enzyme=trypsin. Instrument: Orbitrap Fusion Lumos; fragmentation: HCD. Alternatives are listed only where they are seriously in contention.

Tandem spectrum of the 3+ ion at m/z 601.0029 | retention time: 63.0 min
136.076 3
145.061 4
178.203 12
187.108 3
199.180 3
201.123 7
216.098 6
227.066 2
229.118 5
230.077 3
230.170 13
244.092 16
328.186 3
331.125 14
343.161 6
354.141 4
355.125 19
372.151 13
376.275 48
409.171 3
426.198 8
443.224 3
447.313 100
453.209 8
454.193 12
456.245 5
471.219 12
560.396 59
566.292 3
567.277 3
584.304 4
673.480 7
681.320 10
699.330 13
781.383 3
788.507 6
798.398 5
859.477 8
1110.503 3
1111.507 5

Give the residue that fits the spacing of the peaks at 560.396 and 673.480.
The interval measures 113.084 and matches leucine or isoleucine (L/I), residue mass 113.084.

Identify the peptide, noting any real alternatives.
QDQVLDVSGADILAK[TMT6plex]
Est. probability: 99%
Also possible: none found

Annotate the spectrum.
{"376.275": "y1", "447.313": "y2", "560.396": "y3", "673.480": "y4", "788.507": "y5", "244.092": "b2", "372.151": "b3", "471.219": "b4", "584.304": "b5", "699.330": "b6", "798.398": "b7", "227.066": "b2-NH3", "354.141": "b3-H2O", "355.125": "b3-NH3", "453.209": "b4-H2O", "454.193": "b4-NH3", "566.292": "b5-H2O", "567.277": "b5-NH3", "681.320": "b6-H2O", "1110.503": "b11-H2O", "216.098": "a2", "443.224": "a4", "145.061": "int SG", "187.108": "int VS", "201.123": "int LD-CO", "229.118": "int LD", "328.186": "int VLD", "331.125": "int SGAD", "343.161": "int DQV", "456.245": "int DQVL", "230.170": "whole tag"}